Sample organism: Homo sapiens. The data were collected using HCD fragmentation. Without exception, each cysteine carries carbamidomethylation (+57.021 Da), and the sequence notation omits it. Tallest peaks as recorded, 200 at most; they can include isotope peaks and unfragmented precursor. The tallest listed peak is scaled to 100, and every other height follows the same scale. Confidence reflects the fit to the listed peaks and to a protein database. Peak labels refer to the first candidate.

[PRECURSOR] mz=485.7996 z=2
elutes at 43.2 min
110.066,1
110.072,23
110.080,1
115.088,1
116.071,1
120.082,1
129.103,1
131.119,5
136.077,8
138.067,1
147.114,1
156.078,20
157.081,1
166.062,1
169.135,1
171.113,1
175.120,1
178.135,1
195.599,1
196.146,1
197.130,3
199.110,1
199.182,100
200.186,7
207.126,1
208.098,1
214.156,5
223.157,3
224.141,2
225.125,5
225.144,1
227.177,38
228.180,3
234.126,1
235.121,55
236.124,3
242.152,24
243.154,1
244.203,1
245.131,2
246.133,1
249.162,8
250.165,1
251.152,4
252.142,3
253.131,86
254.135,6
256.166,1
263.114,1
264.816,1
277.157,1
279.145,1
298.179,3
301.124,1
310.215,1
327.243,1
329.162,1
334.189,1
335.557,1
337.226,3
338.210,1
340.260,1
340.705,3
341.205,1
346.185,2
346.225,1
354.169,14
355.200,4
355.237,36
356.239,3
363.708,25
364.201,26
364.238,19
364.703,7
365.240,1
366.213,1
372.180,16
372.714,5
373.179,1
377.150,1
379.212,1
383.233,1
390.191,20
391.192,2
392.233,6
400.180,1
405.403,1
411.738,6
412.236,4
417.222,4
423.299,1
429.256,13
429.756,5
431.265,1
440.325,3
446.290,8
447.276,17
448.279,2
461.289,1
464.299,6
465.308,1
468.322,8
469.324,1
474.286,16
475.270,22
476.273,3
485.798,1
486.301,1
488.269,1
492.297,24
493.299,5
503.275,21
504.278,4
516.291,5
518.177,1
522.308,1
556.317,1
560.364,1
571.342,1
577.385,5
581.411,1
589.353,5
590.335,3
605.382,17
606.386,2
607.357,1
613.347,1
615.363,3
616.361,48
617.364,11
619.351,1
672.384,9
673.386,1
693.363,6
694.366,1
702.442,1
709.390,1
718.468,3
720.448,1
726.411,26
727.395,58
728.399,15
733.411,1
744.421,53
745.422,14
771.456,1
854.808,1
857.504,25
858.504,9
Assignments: 199.182 (a_2) | 253.131 (y_2) | 727.395 (y_6-NH3) | 235.121 (y_2-H2O) | 744.421 (y_6) | 616.361 (y_5) | 227.177 (b_2) | 355.237 (b_3) | 364.201 (y_6-NH3²⁺) | 857.504 (y_7) | 492.297 (internal-QLLH) | 242.152 (internal-LQ) | 110.072 (Imm-H) | 503.275 (y_4) | 156.078 (y_1) | 390.191 (y_3) | 364.238 (internal-LLH) | 372.180 (y_3-H2O) | 728.399 (y_6-NH3 isotope) | 745.422 (y_6 isotope) | 429.256 (y_7²⁺) | 617.364 (y_5 isotope) | 858.504 (y_7 isotope) | 468.322 (b_4) | 200.186 (a_2 isotope) | 364.703 (y_6-NH3²⁺ isotope) | 254.135 (y_2 isotope) | 429.756 (y_7²⁺ isotope) | 493.299 (internal-QLLH isotope) | 214.156 (internal-LQ-CO) | 372.714 (y_6²⁺) | 504.278 (y_4 isotope) | 251.152 (internal-LH) | 356.239 (b_3 isotope) | 223.157 (internal-LH-CO) | 236.124 (y_2-H2O isotope) | 440.325 (a_4) | 337.226 (b_3-H2O) | 718.468 (b_6) | 228.180 (b_2 isotope) | 252.142 (y_4²⁺) | 391.192 (y_3 isotope) | 365.240 (internal-LLH isotope) | 469.324 (b_4 isotope) | 327.243 (a_3) | 338.210 (b_3-NH3) | 243.154 (internal-LQ isotope) | 485.798 (parent²⁺) | 581.411 (b_5) | 461.289 (internal-LLHP) | 486.301 (parent²⁺ isotope) | 138.067 (y_1-H2O) | 157.081 (y_1 isotope)
Proposed sequence: ILQLLHPH
Estimated probability: 0.99
PTMs: none | Share of listed intensity explained: 73% | From protein: Microprocessor complex subunit DGCR8 (DGCR8, Q8WYQ5) | Protein's organism: Homo sapiens | Residues whose order the peaks leave open: none